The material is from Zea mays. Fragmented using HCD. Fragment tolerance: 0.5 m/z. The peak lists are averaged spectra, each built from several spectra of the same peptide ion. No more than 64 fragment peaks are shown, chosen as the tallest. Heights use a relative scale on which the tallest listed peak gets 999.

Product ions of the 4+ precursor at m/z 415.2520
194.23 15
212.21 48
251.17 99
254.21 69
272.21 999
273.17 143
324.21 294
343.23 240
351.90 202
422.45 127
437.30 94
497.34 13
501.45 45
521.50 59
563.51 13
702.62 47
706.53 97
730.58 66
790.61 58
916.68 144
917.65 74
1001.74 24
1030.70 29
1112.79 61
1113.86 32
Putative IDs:
#1 SVHLLRPIITNAAPR (90%)
Elemental formula: C74H128N24O19 | Monoisotopic mass: 1656.9788 Da | Matched intensity: 69% | Bonds covered: 6 of 14
Fragment ions:
ion	m/z
y2-H2O	254.21
y2	272.21
b3	324.21
y3	343.23
b4	437.30
b6	706.53
b8	916.68
b8 isotope	917.65
a9	1001.74
b10-H2O	1112.79
b10-H2O isotope	1113.86